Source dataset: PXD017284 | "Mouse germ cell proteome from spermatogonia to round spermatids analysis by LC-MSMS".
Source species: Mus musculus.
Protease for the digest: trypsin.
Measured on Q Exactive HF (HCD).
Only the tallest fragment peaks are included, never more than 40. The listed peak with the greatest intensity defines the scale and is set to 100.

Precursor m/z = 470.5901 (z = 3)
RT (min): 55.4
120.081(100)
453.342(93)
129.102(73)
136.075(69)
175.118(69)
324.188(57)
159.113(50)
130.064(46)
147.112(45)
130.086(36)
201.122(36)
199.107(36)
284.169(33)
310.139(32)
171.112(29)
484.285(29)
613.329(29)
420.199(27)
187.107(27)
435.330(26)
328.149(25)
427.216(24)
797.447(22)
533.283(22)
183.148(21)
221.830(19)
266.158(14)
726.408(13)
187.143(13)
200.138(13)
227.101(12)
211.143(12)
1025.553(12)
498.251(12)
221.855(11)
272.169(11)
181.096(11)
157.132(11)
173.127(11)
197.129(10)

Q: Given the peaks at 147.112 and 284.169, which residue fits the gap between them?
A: Observed 137.057, residue mass 137.059, matched to histidine (H).

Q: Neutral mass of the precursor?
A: That works out to 1408.748 Da: (m/z − 1.00728) × 3.

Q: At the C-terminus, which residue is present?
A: K, that is, lysine.

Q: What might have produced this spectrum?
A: VSPTEVALESLHK
Conf.: confident, 99%
Competing matches: nothing close

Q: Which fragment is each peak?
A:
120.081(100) unassigned
453.342(93) unassigned
129.102(73) y1-18
136.075(69) unassigned
175.118(69) unassigned
324.188(57) unassigned
159.113(50) a2
130.064(46) unassigned
147.112(45) y1
130.086(36) y1-17
201.122(36) unassigned
199.107(36) unassigned
284.169(33) y2
310.139(32) PTE-18 internal
171.112(29) unassigned
484.285(29) y4
613.329(29) b6
420.199(27) unassigned
187.107(27) b2
435.330(26) unassigned
328.149(25) PTE internal
427.216(24) PTEV internal
797.447(22) b8
533.283(22) unassigned
183.148(21) unassigned
221.830(19) unassigned
266.158(14) y2-18
726.408(13) y6
187.143(13) unassigned
200.138(13) unassigned
227.101(12) unassigned
211.143(12) unassigned
1025.553(12) y9
498.251(12) PTEVA internal
221.855(11) unassigned
272.169(11) unassigned
181.096(11) unassigned
157.132(11) unassigned
173.127(11) unassigned
197.129(10) unassigned

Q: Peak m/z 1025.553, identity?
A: Identity of m/z 1025.553: y9 - the last 9 residues (EVALESLHK), charge 1+.

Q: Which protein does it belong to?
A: Protein NPAT (Npat, Q8BMA5), residues 1145 to 1157.

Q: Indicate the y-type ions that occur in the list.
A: y1, y2, y4, y6 and y9.

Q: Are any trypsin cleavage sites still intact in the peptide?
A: None.